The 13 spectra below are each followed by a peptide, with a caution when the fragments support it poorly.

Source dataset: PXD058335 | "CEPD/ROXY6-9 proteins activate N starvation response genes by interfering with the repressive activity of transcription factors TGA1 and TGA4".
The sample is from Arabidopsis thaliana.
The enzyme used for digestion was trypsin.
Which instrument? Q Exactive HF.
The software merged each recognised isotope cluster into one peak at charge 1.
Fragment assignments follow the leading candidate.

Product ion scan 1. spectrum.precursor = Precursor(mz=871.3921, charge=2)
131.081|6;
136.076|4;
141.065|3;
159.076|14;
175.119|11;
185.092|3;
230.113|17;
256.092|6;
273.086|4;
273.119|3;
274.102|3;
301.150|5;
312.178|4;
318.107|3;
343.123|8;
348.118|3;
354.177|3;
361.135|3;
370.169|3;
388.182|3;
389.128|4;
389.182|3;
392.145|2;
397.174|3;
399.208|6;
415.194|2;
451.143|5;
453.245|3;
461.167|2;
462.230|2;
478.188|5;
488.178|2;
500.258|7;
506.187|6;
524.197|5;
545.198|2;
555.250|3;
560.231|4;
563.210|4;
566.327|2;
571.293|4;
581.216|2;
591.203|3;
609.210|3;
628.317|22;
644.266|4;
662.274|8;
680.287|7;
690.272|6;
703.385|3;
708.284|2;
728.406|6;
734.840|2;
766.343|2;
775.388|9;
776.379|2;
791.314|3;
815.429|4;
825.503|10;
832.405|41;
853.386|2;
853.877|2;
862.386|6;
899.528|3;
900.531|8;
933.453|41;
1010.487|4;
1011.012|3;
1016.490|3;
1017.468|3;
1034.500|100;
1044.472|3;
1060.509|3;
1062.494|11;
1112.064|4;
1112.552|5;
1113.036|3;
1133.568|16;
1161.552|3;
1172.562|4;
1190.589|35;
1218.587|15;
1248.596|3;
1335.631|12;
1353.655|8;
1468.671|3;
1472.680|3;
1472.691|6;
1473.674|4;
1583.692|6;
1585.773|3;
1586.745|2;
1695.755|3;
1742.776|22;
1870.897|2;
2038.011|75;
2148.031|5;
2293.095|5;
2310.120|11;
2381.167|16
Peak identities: nothing assigned
Call: unassigned

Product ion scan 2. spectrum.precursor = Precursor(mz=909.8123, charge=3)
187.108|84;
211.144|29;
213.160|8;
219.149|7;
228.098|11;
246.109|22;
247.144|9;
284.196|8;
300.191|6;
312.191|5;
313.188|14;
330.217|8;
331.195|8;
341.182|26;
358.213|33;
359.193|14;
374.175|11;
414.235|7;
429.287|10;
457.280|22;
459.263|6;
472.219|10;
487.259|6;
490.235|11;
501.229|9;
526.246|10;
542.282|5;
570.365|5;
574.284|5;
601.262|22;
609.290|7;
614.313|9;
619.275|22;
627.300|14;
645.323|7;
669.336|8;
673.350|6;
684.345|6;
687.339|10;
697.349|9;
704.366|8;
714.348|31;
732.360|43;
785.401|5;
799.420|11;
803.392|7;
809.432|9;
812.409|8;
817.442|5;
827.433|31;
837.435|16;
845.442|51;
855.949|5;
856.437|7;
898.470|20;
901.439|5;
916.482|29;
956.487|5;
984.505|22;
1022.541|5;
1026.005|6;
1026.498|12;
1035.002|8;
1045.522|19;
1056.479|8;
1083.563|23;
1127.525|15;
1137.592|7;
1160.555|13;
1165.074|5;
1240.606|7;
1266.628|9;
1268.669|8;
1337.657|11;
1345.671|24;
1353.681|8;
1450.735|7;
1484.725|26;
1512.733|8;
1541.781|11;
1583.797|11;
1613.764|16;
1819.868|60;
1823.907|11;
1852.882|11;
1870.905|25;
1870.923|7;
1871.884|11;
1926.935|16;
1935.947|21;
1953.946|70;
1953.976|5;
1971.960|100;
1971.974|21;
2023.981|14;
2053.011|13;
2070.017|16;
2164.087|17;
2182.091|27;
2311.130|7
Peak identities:
y2 187.108
internal PL 211.144
internal VI 213.160
internal FV-CO 219.149
b3-H2O 228.098
b3 246.109
internal FV 247.144
internal VIA 284.196
y3 300.191
internal TPL 312.191
a4 331.195
b4-H2O 341.182
internal PLF 358.213
b4 359.193
internal IME 374.175
internal PLFV 457.280
internal TPLF 459.263
b5-H2O 472.219
internal IMEL 487.259
b5 490.235
internal PLFVI 570.365
b6-H2O 601.262
b6 619.275
internal PVS[+27.9949]VDT 627.300
a7 704.366
b7-H2O 714.348
b7 732.360
b8-H2O 827.433
b8 845.442
b9-H2O 898.470
b9 916.482
b20-H2O²⁺ 1026.005
b20-NH3²⁺ 1026.498
b20²⁺ 1035.002
b10 1045.522
b11 1160.555
b22²⁺ 1165.074
b13 1345.671
b15 1541.781
b18-H2O 1852.882
b18 1870.905
b19-H2O 1953.946
b19 1971.960
b21-H2O 2164.087
b21 2182.091
b22-H2O 2311.130
Call: SGTIMELLAEDGKPVS[+27.9949]VDTPLFVIAP
ID confidence: 0.70
Next best: SGTIMELLAEDGKPVSVDT[+27.9949]PLFVIAP - 0.10; anything else - 0.20

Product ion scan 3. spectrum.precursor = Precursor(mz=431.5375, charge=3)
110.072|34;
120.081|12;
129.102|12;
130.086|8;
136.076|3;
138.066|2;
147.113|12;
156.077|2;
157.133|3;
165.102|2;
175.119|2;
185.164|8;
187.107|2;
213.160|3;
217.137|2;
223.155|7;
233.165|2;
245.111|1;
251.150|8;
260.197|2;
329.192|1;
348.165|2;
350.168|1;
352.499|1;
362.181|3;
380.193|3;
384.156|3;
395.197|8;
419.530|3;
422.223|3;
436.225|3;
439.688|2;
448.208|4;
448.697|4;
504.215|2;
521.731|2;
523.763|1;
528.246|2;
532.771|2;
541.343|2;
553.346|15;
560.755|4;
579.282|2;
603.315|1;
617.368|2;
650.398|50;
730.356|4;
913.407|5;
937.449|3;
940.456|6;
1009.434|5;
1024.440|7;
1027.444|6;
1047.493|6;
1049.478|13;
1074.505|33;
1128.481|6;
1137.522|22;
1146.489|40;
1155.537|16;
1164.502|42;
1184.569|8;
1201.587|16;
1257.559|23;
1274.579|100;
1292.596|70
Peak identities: nothing assigned
Call: none found

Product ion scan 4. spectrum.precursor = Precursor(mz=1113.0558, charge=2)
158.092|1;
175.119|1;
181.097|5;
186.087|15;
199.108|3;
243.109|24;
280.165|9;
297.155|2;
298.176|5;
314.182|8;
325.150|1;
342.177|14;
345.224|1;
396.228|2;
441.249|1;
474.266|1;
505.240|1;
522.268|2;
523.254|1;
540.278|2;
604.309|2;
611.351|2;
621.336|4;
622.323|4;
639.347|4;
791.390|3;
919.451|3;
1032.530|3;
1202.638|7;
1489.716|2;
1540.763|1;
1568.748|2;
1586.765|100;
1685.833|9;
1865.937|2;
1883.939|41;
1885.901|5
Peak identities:
a2 158.092
y1 175.119
internal PT-H2O 181.097
b2 186.087
internal PT 199.108
b3 243.109
internal VPT-H2O 280.165
internal VPT 298.176
a4 314.182
b4-NH3 325.150
b4 342.177
y3 345.224
y4 474.266
b6-H2O 522.268
b6-NH3 523.254
b6 540.278
a7 611.351
b7-H2O 621.336
b7-NH3 622.323
b7 639.347
y7 791.390
y8 919.451
y9 1032.530
y11 1202.638
y14 1489.716
y15-H2O 1568.748
y15 1586.765
y16 1685.833
y18-H2O 1865.937
y18 1883.939
Call: NAGVPTVPGS[+27.9949]DGLLQSTEEAVR
ID confidence: 0.85
Next best: anything else - 0.15
Precursor error: -0.0 ppm; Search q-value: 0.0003

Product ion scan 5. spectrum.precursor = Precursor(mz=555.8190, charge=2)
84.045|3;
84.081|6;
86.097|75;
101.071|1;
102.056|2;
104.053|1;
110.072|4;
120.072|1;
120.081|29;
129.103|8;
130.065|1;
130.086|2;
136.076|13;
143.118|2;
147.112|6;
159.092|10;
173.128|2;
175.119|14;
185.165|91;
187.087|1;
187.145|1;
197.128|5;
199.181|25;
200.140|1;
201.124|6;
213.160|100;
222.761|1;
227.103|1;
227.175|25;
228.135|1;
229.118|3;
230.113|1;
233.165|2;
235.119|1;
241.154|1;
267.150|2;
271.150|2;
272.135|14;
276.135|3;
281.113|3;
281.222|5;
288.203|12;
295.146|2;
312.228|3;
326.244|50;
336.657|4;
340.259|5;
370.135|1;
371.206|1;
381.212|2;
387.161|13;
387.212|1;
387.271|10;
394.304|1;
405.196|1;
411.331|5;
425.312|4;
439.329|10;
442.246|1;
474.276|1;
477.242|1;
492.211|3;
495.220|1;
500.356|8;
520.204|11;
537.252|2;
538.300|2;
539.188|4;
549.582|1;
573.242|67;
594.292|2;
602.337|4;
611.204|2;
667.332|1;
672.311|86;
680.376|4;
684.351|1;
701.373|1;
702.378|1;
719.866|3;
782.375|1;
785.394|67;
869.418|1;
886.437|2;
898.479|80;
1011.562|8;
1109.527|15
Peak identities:
immonium L/I 86.097
immonium W 159.092
y1 175.119
a2 185.165
internal LL-CO 199.181
b2 213.160
internal LL 227.175
y2 272.135
b3 326.244
y5²⁺ 336.657
internal LLL 340.259
y3-NH3 370.135
y3 387.161
a4 411.331
b4 439.329
y4 573.242
y5 672.311
y6 785.394
y7 898.479
y8 1011.562
Call: VLLLVWDD[-18.0106]R
ID confidence: 0.45
Next best: VILLVWDD[-18.0106]R - 0.45

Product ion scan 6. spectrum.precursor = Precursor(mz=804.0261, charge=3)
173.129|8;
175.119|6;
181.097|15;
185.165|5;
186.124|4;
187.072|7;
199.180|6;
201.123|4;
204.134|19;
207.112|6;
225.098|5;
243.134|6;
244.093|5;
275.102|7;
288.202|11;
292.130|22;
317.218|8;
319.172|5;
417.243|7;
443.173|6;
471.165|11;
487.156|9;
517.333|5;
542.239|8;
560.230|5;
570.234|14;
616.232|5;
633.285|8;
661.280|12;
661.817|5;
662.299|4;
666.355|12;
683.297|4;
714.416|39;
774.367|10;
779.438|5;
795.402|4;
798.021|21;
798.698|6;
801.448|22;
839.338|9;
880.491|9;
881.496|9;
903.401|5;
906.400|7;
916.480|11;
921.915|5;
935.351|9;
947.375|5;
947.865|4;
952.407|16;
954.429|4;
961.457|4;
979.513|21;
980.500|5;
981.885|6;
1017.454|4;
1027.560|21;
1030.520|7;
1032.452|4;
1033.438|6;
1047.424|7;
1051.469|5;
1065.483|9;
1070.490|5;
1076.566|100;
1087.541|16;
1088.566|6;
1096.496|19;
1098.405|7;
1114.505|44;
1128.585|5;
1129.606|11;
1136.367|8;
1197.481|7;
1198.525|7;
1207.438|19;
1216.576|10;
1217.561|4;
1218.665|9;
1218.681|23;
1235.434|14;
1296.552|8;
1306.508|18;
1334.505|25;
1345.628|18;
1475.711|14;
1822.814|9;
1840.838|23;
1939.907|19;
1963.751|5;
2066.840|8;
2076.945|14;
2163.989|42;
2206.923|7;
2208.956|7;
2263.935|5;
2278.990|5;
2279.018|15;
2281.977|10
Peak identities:
y2-H2O 186.124
y2 204.134
y3 317.218
a4 443.173
b4 471.165
b8²⁺ 487.156
y5 517.333
a5 542.239
internal PPSYD 560.230
b5 570.234
parent-H2O³⁺ 798.021
b16²⁺ 947.375
y17-H2O²⁺ 961.457
y9 979.513
b17-H2O²⁺ 981.885
b18²⁺ 1047.424
y10 1076.566
b9 1136.367
a10 1207.438
b10 1235.434
a11 1306.508
b11 1334.505
y16-H2O 1822.814
y16 1840.838
y17 1939.907
y18 2076.945
y19 2163.989
b19 2206.923
b20 2263.935
y20 2279.018
Call: MDSHVYSDYVVPPSYDSLLGK and a potassium ion in place of a proton (+37.956 Da), position not fixed by the fragments
ID confidence: 0.90

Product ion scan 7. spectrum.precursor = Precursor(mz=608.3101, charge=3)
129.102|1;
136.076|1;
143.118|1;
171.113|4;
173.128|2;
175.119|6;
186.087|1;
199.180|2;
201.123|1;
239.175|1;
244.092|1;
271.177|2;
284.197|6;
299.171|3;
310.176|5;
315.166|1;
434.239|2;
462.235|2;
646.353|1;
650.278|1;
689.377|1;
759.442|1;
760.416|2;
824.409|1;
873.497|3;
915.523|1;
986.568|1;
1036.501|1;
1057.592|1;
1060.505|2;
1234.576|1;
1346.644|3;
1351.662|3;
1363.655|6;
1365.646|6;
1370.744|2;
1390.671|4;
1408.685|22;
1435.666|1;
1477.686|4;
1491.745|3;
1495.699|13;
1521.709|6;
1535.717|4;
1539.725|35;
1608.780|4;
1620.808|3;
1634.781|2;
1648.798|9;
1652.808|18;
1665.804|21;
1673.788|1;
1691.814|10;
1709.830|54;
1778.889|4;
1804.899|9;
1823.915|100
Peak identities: nothing assigned
Call: no peptide assigned

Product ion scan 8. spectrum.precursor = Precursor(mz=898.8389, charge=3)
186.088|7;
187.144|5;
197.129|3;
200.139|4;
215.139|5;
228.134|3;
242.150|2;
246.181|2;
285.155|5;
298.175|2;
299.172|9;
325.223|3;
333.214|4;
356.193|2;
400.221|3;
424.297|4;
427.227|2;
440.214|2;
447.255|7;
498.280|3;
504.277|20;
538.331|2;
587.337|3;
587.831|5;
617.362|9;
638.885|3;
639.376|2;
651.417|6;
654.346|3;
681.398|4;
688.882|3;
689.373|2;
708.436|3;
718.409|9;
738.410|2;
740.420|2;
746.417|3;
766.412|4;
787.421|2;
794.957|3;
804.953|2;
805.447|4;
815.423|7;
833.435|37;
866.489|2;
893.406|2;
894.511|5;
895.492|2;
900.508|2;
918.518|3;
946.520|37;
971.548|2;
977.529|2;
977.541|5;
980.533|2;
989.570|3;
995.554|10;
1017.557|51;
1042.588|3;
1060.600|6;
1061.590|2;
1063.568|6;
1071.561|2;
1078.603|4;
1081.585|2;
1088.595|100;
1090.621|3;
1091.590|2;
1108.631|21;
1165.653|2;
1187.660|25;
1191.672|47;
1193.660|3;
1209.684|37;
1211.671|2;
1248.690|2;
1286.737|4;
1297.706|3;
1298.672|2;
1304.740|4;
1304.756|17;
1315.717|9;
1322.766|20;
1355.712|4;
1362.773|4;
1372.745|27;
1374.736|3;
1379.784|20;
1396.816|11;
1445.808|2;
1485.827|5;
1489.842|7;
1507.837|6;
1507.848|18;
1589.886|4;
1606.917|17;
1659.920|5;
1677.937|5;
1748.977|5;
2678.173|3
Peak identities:
internal GQ 186.088
internal TL-CO 187.144
internal PV 197.129
internal NL-CO 200.139
internal TL 215.139
internal NL 228.134
internal VAA 242.150
y2 246.181
internal NLG 285.155
internal IGQ 299.172
b3 325.223
y3 333.214
internal GQVA 356.193
internal TIGQ 400.221
y4 447.255
b10²⁺ 498.280
y5 504.277
b5 538.331
y6 617.362
b6 651.417
b14-H2O²⁺ 681.398
b7 708.436
y7 718.409
b16-H2O²⁺ 794.957
y8-H2O 815.423
y8 833.435
b18-NH3²⁺ 866.489
b9 894.511
y9 946.520
b10-H2O 977.541
b20-NH3²⁺ 980.533
b10 995.554
y10 1017.557
y11-NH3 1071.561
y11 1088.595
b11-H2O 1090.621
b11 1108.631
y12 1187.660
b12-H2O 1191.672
b12 1209.684
y13-H2O 1297.706
b13-H2O 1304.756
y13 1315.717
b13 1322.766
y14-NH3 1355.712
b14-NH3 1362.773
y14 1372.745
b14 1379.784
y15 1485.827
b15-H2O 1489.842
b15 1507.848
b16-NH3 1589.886
b16 1606.917
b18 1748.977
Call: KPVVNLGGETLTIGQVAAIS[+27.9949]TIGNSVK
ID confidence: 0.85
Next best: anything else - 0.15
Precursor error: -0.5 ppm; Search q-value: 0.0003

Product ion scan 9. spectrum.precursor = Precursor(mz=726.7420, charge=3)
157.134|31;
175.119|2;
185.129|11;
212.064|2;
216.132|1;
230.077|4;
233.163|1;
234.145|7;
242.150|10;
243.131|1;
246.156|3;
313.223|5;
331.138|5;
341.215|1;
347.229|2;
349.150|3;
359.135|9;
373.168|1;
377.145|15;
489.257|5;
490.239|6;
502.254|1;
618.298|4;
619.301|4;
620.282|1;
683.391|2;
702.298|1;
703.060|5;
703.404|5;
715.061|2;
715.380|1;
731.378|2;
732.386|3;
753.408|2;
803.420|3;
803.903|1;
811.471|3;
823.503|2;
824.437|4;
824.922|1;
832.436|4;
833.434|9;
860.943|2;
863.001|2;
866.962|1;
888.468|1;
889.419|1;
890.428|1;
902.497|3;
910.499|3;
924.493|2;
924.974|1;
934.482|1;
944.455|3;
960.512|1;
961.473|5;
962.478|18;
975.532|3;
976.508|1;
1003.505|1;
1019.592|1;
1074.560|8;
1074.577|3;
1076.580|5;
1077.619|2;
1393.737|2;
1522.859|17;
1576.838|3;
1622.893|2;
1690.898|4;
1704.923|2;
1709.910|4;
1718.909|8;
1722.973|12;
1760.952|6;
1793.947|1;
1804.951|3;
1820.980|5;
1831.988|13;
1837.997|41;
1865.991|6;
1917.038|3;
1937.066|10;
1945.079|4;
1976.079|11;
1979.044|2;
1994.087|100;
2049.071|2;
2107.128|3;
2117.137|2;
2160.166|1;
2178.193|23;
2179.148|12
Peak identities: nothing assigned
Call: not identified

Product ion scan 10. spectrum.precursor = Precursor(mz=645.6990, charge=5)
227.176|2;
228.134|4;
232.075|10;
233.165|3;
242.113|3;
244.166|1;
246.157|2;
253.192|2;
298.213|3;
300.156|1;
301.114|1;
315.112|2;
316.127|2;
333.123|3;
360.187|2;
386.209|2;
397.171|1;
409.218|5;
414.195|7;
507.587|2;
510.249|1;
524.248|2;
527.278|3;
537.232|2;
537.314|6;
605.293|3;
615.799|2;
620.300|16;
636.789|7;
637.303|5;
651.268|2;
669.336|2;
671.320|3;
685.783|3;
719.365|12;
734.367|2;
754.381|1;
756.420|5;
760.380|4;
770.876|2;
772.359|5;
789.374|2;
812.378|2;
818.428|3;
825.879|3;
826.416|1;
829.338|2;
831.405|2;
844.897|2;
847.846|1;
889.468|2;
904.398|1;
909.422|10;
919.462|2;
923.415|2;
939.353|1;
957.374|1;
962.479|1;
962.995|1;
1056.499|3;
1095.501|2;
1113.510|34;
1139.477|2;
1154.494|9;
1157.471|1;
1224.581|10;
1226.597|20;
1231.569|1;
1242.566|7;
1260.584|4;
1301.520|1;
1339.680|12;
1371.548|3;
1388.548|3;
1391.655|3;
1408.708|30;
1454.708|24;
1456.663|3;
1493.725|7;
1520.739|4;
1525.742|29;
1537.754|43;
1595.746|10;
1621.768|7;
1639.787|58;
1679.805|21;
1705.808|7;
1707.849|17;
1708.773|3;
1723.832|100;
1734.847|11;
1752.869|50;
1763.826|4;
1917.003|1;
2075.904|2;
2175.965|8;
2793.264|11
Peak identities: nothing assigned
Call: none found

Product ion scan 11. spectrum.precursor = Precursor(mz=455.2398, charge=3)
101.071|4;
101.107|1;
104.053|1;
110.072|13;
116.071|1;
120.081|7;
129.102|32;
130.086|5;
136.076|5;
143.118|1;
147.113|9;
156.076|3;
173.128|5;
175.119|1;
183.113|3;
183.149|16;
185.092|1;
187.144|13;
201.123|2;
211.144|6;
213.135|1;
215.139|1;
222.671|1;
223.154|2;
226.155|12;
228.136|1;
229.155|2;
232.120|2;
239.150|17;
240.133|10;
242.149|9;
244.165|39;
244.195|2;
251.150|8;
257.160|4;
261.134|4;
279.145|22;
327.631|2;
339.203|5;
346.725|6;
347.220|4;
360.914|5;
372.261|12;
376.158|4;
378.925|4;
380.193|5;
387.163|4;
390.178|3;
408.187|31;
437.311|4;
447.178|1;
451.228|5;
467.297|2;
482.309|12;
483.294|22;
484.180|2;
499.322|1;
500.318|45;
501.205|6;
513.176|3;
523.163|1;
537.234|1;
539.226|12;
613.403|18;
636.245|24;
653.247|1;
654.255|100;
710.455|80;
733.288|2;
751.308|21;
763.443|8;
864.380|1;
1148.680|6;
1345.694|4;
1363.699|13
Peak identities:
immonium Q 101.071
immonium K 101.107
immonium M 104.053
immonium H 110.072
y1-H2O 129.102
y1-NH3 130.086
y1 147.113
internal PL-CO 183.149
internal PL 211.144
y2-H2O 226.155
y4-NH3²⁺ 242.149
y2 244.165
a2 251.150
internal QK 257.160
b2-H2O 261.134
b2 279.145
b5²⁺ 327.631
internal PLQ 339.203
y6-NH3²⁺ 347.220
y3 372.261
b6²⁺ 376.158
a3 380.193
b3-H2O 390.178
b3 408.187
internal PLQK 467.297
y4-H2O 482.309
y4-NH3 483.294
y4 500.318
internal HEMD 513.176
b4 539.226
y5 613.403
b5-H2O 636.245
b5 654.255
y6 710.455
b6 751.308
parent 1363.699
Call: [+27.9949]-LHEMDPLQKPK
ID confidence: 0.90
Precursor error: +0.7 ppm; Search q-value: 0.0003

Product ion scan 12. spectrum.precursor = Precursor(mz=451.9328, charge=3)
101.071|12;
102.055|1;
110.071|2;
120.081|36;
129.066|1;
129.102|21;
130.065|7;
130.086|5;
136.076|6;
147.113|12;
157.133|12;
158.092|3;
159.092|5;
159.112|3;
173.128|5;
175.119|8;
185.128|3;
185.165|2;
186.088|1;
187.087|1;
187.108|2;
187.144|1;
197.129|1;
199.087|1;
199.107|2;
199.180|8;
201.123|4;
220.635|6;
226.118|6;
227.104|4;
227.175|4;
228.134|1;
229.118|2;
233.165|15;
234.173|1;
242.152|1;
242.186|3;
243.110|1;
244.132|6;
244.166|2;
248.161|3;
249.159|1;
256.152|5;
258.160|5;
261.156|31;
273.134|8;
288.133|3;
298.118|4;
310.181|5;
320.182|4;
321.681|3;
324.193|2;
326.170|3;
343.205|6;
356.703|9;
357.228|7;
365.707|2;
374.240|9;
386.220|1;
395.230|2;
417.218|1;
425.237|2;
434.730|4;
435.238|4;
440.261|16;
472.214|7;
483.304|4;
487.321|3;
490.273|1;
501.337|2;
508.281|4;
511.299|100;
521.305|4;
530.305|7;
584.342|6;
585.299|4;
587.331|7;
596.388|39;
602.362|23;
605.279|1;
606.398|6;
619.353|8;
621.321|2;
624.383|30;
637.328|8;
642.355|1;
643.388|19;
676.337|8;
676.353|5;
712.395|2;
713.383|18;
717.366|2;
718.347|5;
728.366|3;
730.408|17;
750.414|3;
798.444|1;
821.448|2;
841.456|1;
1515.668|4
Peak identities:
immonium Q 101.071
y1-H2O 129.102
y1-NH3 130.086
y1 147.113
internal LI-CO 199.180
internal S[+27.9949]L-CO 201.123
internal LI 227.175
internal IN 228.134
internal S[+27.9949]L 229.118
internal IQ 242.152
y2-NH3 244.132
y4²⁺ 244.166
b5²⁺ 256.152
y2 261.156
y6-H2O²⁺ 356.703
b3 357.228
y6²⁺ 365.707
y3 374.240
b8-H2O²⁺ 425.237
a5 483.304
y4 487.321
b5 511.299
y5-H2O 584.342
a6 596.388
b6 624.383
y6-H2O 712.395
y6-NH3 713.383
y6 730.408
Call: SRIPGIQS[+27.9949]LINK
ID confidence: 0.90
Precursor error: -0.8 ppm; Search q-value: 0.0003

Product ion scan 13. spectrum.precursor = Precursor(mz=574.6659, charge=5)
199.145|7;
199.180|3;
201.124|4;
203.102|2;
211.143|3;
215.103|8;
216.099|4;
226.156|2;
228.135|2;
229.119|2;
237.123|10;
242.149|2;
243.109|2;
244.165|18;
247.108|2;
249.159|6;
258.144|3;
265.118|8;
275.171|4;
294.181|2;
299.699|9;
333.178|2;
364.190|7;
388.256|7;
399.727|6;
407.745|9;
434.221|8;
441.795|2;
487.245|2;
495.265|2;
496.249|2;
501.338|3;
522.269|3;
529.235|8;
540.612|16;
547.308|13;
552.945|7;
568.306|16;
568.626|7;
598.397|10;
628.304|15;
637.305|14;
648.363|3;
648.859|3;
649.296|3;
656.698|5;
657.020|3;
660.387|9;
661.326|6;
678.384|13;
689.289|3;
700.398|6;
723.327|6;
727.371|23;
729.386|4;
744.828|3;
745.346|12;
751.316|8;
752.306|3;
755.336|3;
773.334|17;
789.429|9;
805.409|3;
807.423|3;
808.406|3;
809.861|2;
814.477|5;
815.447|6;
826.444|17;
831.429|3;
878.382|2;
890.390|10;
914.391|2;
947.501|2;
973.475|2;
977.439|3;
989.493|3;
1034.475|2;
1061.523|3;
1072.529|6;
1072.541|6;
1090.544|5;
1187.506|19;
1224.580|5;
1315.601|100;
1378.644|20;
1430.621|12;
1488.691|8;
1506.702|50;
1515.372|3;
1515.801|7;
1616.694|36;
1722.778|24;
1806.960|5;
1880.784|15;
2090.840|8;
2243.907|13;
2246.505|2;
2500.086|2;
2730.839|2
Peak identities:
b2 199.145
y2-NH3 258.144
y2 275.171
y5²⁺ 299.699
b6²⁺ 364.190
y3 388.256
b8²⁺ 495.265
y4 501.338
internal DREQ 529.235
y5 598.397
b6 727.371
y13²⁺ 773.334
b7 826.444
y15²⁺ 890.390
b8 989.493
b9-H2O 1072.541
b9 1090.544
y12 1430.621
y14 1616.694
y16 1880.784
b18-H2O 2090.840
Call: VVDREQVYTYADDPC[+57.0215]SATYPLIQK + a calcium ion in place of two protons (+37.947 Da) (site open)
ID confidence: 0.90